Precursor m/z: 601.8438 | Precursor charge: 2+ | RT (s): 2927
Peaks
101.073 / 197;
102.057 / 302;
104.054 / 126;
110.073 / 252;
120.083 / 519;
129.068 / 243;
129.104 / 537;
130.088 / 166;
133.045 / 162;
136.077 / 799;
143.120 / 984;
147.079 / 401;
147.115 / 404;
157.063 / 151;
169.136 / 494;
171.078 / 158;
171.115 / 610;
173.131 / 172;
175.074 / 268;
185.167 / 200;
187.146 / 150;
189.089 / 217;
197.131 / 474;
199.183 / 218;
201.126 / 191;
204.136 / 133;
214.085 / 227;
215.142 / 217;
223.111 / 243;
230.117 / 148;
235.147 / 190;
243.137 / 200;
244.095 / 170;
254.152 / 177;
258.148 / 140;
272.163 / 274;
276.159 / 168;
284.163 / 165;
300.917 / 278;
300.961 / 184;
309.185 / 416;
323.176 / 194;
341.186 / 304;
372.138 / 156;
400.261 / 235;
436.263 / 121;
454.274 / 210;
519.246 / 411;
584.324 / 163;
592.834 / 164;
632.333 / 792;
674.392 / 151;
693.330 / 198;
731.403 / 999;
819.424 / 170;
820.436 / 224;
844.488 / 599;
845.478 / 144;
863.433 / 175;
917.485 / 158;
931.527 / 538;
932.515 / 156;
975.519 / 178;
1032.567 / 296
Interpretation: GLTSLVLNEEK
Est. probability: 0.99
Other contenders: none
Modified residues: none
Formula: C52H91N13O19
Mass error: +14.6 ppm
Explained intensity: 44%
Bonds covered: 8 of 10
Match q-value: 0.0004
Protein: Tetratricopeptide repeat protein (RAK27_16475, A0AAW9JTR7)
Species: Carnobacterium maltaromaticum
Stretches of unproven order: G1-L2, N8-E9
Matched peaks: 147.115 y1 | 276.159 y2 | 519.246 y4 | 632.333 y5 | 731.403 y6 | 844.488 y7 | 931.527 y8 | 1032.567 y9 | 171.115 b2 | 272.163 b3 | 129.104 y1-H2O | 130.088 y1-NH3 | 258.148 y2-H2O | 254.152 b3-H2O | 341.186 b4-H2O | 454.274 b5-H2O | 143.120 a2 | 592.834 precursor-H2O^2 | 102.057 immonium E

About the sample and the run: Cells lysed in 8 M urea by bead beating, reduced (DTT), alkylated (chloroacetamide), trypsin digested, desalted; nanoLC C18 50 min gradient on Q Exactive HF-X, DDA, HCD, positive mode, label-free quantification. Sample details: material: bacterial cells; medium: meat simulation medium; time: exponential growth phase. enzyme=trypsin. Recorded with HCD fragmentation (instrument: Q Exactive HF-X).